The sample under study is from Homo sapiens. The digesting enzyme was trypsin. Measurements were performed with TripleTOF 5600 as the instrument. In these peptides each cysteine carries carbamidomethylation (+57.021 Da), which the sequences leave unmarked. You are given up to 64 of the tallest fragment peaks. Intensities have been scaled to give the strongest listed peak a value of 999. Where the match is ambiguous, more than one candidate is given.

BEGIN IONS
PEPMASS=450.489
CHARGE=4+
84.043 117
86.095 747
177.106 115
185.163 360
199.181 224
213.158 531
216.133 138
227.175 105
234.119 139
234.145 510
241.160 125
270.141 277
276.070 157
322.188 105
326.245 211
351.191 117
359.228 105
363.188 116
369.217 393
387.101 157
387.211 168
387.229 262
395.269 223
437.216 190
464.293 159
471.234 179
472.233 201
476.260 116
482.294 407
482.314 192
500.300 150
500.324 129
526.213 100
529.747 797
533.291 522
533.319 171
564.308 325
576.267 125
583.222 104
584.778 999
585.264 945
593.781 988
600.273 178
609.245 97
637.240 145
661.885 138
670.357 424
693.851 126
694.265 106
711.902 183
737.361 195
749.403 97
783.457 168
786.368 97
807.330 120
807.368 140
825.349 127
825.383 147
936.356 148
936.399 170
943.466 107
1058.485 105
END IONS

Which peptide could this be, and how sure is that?
VLISSLQDCLHGIESK, 0.99

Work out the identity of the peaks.
84.04 is immonium E-H2O, 86.10 is immonium L/I, 185.16 is a2, 199.18 is internal-LI-CO, 213.16 is b2, 216.13 is y2-H2O, 227.18 is internal-LI, 234.15 is y2, 326.25 is b3, 363.19 is y3, 395.27 is b4-H2O, 437.22 is internal-HGIE, 472.23 is y8++, 482.29 is b5-H2O, 500.30 is b5, 529.75 is y9++, 533.29 is y5, 584.78 is y10-H2O++, 585.26 is y10-NH3++, 593.78 is y10++, 670.36 is y6, 693.85 is y12++, 737.36 is y13++, 943.47 is y8, 1058.49 is y9

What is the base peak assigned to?
The peak at m/z 584.778 is y10-H2O++: the last 10 residues (QDCLHGIESK), charge 2+ after loss of water.